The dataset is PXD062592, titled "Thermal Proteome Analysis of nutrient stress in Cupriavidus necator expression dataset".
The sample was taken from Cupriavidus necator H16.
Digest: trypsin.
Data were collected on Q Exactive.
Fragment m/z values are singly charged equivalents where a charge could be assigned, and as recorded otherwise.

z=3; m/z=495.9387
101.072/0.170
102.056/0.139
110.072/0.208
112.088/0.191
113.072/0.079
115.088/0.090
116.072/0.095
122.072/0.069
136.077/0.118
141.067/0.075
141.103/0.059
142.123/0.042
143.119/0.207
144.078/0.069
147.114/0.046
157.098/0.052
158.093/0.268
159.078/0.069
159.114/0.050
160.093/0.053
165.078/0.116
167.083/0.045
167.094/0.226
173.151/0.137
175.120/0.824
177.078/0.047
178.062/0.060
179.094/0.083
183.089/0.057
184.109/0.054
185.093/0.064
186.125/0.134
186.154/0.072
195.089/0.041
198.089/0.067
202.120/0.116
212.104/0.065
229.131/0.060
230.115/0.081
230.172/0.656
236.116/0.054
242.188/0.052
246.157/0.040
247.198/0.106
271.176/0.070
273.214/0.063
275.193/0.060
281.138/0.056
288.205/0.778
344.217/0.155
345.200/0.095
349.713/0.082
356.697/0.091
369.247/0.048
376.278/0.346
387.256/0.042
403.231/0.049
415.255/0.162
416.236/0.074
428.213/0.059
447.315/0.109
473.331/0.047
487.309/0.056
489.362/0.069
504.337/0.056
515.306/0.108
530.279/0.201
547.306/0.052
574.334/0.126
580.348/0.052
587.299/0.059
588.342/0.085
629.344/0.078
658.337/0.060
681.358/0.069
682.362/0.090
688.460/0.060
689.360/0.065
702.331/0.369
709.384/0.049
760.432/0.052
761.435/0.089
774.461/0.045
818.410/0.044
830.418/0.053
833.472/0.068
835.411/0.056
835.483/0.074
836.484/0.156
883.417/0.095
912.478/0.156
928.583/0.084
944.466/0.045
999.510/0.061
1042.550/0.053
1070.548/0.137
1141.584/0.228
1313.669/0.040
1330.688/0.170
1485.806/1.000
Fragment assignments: 102.056 is Imm-E, 112.088 is Imm-R-NH3, 158.093 is y(1)-NH3, 175.120 is y(1), 229.131 is y(2)-NH3, 230.172 is cleaved tag, 246.157 is y(2), 574.334 is y(6), 580.348 is b(3)-NH3, 689.360 is y(7), 709.384 is b(4)-NH3, 912.478 is b(6), 999.510 is b(7), 1042.550 is a(8), 1070.548 is b(8), 1141.584 is b(9), 1485.806 is prec
Peptide: (+229.16)-RPNEADSAAVAR
Probability correct: 0.99
PTMs: a TMT 6/10/11-plex tag on the N-terminus; Elemental formula: C58[13C]4H105N20[15N]O21; Theoretical neutral mass: 1484.7898 Da; Share of listed intensity explained: 34%; Bonds covered: 7 of 11; Source protein: Uncharacterized protein (E6A55_32895, A0AAF1D5C4); Taxon: Cupriavidus necator; Measured neutral mass: 1484.794 Da